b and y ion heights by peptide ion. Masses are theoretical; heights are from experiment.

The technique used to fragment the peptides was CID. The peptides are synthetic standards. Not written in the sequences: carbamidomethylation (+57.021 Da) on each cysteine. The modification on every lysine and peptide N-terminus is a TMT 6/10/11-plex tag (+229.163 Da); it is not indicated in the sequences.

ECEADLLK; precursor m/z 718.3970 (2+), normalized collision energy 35
359.213 / 0.14 b(1)
376.276 / 0.30 y(1)
489.360 / 0.16 y(2)
519.243 / 0.07 b(2)
602.444 / 0.81 y(3)
648.286 / 0.29 b(3)
788.508 / 0.24 y(5)
834.350 / 1.00 b(5)
917.551 / 0.08 y(6)
947.434 / 0.22 b(6)
1060.518 / 0.26 b(7)
1077.581 / 0.18 y(7)

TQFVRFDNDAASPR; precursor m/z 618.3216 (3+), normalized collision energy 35
359.204 / 0.03 y(3)
430.241 / 0.05 y(4)
431.261 / 0.10 b(5)(2+)
459.276 / 0.10 b(2)
501.278 / 0.49 y(5)
562.309 / 0.72 b(7)(2+)
606.345 / 0.10 b(3)
676.843 / 1.00 b(9)(2+)
705.413 / 0.08 b(4)
712.362 / 0.13 b(10)(2+)
730.348 / 0.28 y(7)
747.881 / 0.18 b(11)(2+)
761.873 / 0.21 y(13)(2+)
791.397 / 0.18 b(12)(2+)
839.923 / 0.13 b(13)(2+)
845.375 / 0.08 y(8)
992.443 / 0.05 y(9)

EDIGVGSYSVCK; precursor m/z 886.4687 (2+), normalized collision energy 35
359.213 / 0.19 b(1)
376.276 / 0.19 y(1)
474.240 / 1.00 b(2)
536.306 / 0.34 y(2)
564.800 / 0.01 y(8)(2+)
587.324 / 0.23 b(3)
635.375 / 0.11 y(3)
644.345 / 0.35 b(4)
722.407 / 0.26 y(4)
743.414 / 0.46 b(5)
800.435 / 0.18 b(6)
972.502 / 0.17 y(6)
1029.524 / 0.76 y(7)
1050.531 / 0.10 b(8)
1128.592 / 0.14 y(8)
1137.562 / 0.11 b(9)
1185.614 / 0.61 y(9)
1236.631 / 0.10 b(10)
1298.698 / 0.63 y(10)
1396.662 / 0.10 b(11)
1413.724 / 0.19 y(11)

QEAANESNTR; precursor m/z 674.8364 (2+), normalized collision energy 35
276.167 / 0.11 y(2)
358.229 / 0.40 b(1)
390.210 / 0.04 y(3)
431.704 / 0.02 y(8)(2+)
477.242 / 0.92 y(4)
487.271 / 0.67 b(2)
558.308 / 0.39 b(3)
606.284 / 0.11 y(5)
629.346 / 0.72 b(4)
720.327 / 0.16 y(6)
743.389 / 0.38 b(5)
791.364 / 0.33 y(7)
862.401 / 0.84 y(8)
872.431 / 1.00 b(6)
959.463 / 0.19 b(7)
991.444 / 0.53 y(9)
1073.506 / 0.25 b(8)
1174.554 / 0.24 b(9)

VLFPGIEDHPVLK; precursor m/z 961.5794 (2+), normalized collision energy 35
329.239 / 0.23 b(1)
376.276 / 0.16 y(1)
442.323 / 0.50 b(2)
489.360 / 0.21 y(2)
588.428 / 0.13 y(3)
589.391 / 0.77 b(3)
590.350 / 0.16 y(8)(2+)
618.861 / 0.01 y(9)(2+)
619.343 / 0.05 b(9)(2+)
667.869 / 0.23 b(10)(2+)
685.481 / 0.72 y(4)
686.444 / 0.20 b(4)
717.403 / 0.08 b(11)(2+)
740.922 / 0.10 y(11)(2+)
743.465 / 0.07 b(5)
773.945 / 0.09 b(12)(2+)
797.464 / 0.15 y(12)(2+)
822.540 / 0.83 y(5)
856.549 / 0.12 b(6)
937.567 / 0.13 y(6)
985.592 / 0.11 b(7)
1066.609 / 0.12 y(7)
1100.619 / 0.87 b(8)
1179.693 / 0.04 y(8)
1236.715 / 0.11 y(9)
1237.678 / 0.35 b(9)
1333.768 / 1.00 y(10)
1334.731 / 0.54 b(10)
1433.799 / 0.07 b(11)
1480.836 / 0.18 y(11)
1546.883 / 0.10 b(12)
1593.920 / 0.13 y(12)

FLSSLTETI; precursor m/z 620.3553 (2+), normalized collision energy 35
233.150 / 0.46 y(2)
362.192 / 0.08 y(3)
377.239 / 0.03 b(1)
463.240 / 0.16 y(4)
490.323 / 0.11 b(2)
576.324 / 0.05 y(5)
577.355 / 0.11 b(3)
663.356 / 0.05 y(6)
664.387 / 0.05 b(4)
750.388 / 0.03 y(7)
777.471 / 0.38 b(5)
878.518 / 0.30 b(6)
1007.561 / 1.00 b(7)
1108.609 / 0.05 b(8)

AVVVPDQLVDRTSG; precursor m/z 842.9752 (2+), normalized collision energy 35
301.207 / 0.39 b(1)
400.276 / 0.60 b(2)
420.220 / 0.44 y(4)
499.344 / 0.92 b(3)
535.247 / 0.06 y(5)
598.413 / 1.00 b(4)
634.315 / 0.04 y(6)
711.419 / 0.07 b(11)(2+)
747.400 / 0.04 y(7)
805.459 / 0.03 b(13)(2+)
810.492 / 0.46 b(6)
875.458 / 0.36 y(8)
938.551 / 0.04 b(7)
990.485 / 0.04 y(9)
1051.635 / 0.04 b(8)
1087.538 / 0.74 y(10)
1150.703 / 0.03 b(9)
1186.606 / 0.18 y(11)
1265.730 / 0.11 b(10)
1285.675 / 0.15 y(12)
1384.743 / 0.06 y(13)

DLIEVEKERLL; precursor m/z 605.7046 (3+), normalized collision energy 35
245.186 / 0.03 y(2)
345.197 / 0.18 b(1)
401.287 / 0.21 y(3)
444.297 / 0.32 y(5)(2+)
458.281 / 0.17 b(2)
508.819 / 0.04 y(6)(2+)
530.330 / 0.26 y(4)
558.353 / 1.00 y(7)(2+)
571.365 / 0.22 b(3)
622.874 / 0.08 y(8)(2+)
643.392 / 0.28 b(7)(2+)
679.416 / 0.17 y(9)(2+)
700.408 / 0.58 b(4)
707.913 / 0.64 b(8)(2+)
735.958 / 0.51 y(10)(2+)
785.964 / 0.04 b(9)(2+)
799.476 / 0.09 b(5)
842.506 / 0.01 b(10)(2+)
887.588 / 0.04 y(5)
928.519 / 0.14 b(6)
1016.630 / 0.01 y(6)
1115.699 / 0.03 y(7)

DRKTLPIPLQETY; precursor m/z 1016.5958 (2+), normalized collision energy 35
345.197 / 0.06 b(1)
501.298 / 0.03 b(2)
540.230 / 0.07 y(4)
585.374 / 0.10 b(6)(2+)
641.916 / 0.27 b(7)(2+)
690.442 / 0.08 b(8)(2+)
746.984 / 0.21 b(9)(2+)
750.367 / 0.36 y(6)
766.450 / 0.01 y(11)(2+)
811.014 / 0.31 b(10)(2+)
844.501 / 1.00 y(12)(2+)
858.556 / 0.04 b(3)
863.451 / 0.03 y(7)
875.535 / 0.44 b(11)(2+)
926.059 / 0.22 b(12)(2+)
959.604 / 0.08 b(4)
960.504 / 0.11 y(8)
1072.688 / 0.25 b(5)
1073.588 / 0.14 y(9)
1169.741 / 0.04 b(6)
1282.825 / 0.85 b(7)
1492.962 / 0.07 b(9)
1531.893 / 0.03 y(11)
1621.020 / 0.02 b(10)
1687.994 / 0.06 y(12)

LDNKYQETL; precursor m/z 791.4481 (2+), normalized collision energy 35
343.254 / 0.10 b(1)
458.281 / 0.58 b(2)
465.295 / 0.11 b(4)(2+)
490.251 / 0.03 y(4)
505.790 / 0.01 y(6)(2+)
546.826 / 0.17 b(5)(2+)
562.811 / 0.08 y(7)(2+)
572.324 / 0.06 b(3)
610.856 / 0.37 b(6)(2+)
620.325 / 0.07 y(8)(2+)
653.314 / 0.06 y(5)
675.377 / 0.92 b(7)(2+)
725.901 / 1.00 b(8)(2+)
929.582 / 0.05 b(4)
1010.572 / 0.07 y(6)
1092.645 / 0.07 b(5)
1124.615 / 0.49 y(7)
1220.704 / 0.03 b(6)
1239.642 / 0.15 y(8)
1349.747 / 0.01 b(7)

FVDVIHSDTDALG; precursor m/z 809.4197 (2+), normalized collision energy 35
377.239 / 0.01 b(1)
470.776 / 0.04 b(6)(2+)
476.235 / 0.01 y(5)
514.292 / 0.04 b(7)(2+)
571.806 / 0.08 b(8)(2+)
591.334 / 0.11 b(3)
622.330 / 0.03 b(9)(2+)
679.843 / 0.37 b(10)(2+)
690.402 / 0.14 b(4)
715.362 / 1.00 b(11)(2+)
771.904 / 0.45 b(12)(2+)
815.353 / 0.02 y(8)
940.545 / 0.08 b(6)
1027.505 / 0.04 y(10)
1142.604 / 0.01 b(8)

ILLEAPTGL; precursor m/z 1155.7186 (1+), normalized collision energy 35
343.254 / 0.09 b(1)
387.224 / 0.04 y(4)
456.338 / 0.30 b(2)
458.261 / 0.02 y(5)
569.422 / 0.30 b(3)
698.465 / 0.83 b(4)
700.388 / 0.05 y(7)
769.502 / 1.00 b(5)
813.472 / 0.02 y(8)
866.555 / 0.02 b(6)
967.603 / 0.05 b(7)
1024.624 / 0.04 b(8)

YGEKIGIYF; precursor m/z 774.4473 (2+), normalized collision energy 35
329.150 / 0.03 y(2)
393.234 / 0.06 b(1)
450.255 / 0.02 b(2)
468.781 / 0.17 b(4)(2+)
525.323 / 0.23 b(5)(2+)
553.834 / 0.59 b(6)(2+)
578.334 / 0.01 y(8)(2+)
579.298 / 0.13 b(3)
610.376 / 1.00 b(7)(2+)
612.339 / 0.02 y(5)
691.908 / 0.69 b(8)(2+)
936.555 / 0.05 b(4)
969.597 / 0.12 y(6)
1049.640 / 0.03 b(5)
1098.640 / 0.02 y(7)
1106.661 / 0.03 b(6)
1155.661 / 0.12 y(8)
1219.745 / 0.04 b(7)

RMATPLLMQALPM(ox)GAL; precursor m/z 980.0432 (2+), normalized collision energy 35
504.249 / 0.52 y(5)
572.333 / 0.08 b(8)(2+)
617.333 / 0.08 y(6)
671.880 / 0.28 b(10)(2+)
689.397 / 0.16 b(4)
728.422 / 0.52 b(11)(2+)
776.949 / 0.08 b(12)(2+)
850.467 / 0.16 b(13)(2+)
878.977 / 0.16 b(14)(2+)
899.533 / 0.24 b(6)
914.496 / 0.68 b(15)(2+)
947.469 / 0.32 y(9)
1012.617 / 0.08 b(7)
1143.658 / 0.20 b(8)
1270.690 / 0.08 y(12)
1271.717 / 0.20 b(9)
1342.754 / 0.16 b(10)
1455.838 / 1.00 b(11)